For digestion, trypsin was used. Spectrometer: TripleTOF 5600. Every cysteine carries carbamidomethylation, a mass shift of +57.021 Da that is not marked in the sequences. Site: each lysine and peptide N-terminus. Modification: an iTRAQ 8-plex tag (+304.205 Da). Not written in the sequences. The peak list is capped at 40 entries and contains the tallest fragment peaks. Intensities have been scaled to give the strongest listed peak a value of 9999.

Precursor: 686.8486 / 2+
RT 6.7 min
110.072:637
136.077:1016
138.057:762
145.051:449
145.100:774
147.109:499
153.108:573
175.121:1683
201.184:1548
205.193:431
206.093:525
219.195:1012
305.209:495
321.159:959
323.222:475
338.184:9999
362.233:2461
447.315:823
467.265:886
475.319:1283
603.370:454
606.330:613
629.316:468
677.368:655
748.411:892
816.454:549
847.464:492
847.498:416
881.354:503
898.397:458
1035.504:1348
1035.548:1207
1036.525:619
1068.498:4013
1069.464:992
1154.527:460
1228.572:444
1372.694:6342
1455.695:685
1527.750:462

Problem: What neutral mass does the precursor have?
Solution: 1371.683 Da, found by subtracting 1.00728 from the m/z and multiplying the difference by 2.

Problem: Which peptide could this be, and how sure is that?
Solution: GIQTSEDYR (prob. 99%)

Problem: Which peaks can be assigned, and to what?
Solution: 136.077 -> immonium Y, 175.121 -> y1, 321.159 -> y2-NH3, 338.184 -> y2, 362.233 -> b1, 447.315 -> a2, 475.319 -> b2, 603.370 -> b3, 881.354 -> y7-NH3, 898.397 -> y7

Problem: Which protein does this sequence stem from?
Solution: Calreticulin (Ahy_A09g044816, A0A445BKU9), residues 70 to 78; the same sequence is also encoded elsewhere (other genes: 1).

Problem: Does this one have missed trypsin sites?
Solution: Count: 0.

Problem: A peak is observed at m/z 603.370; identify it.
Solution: m/z 603.370 is due to b3, that is, the first 3 residues (GIQ), charge 1+.

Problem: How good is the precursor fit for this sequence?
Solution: The expected m/z is 686.8541, making the error -8.1 ppm.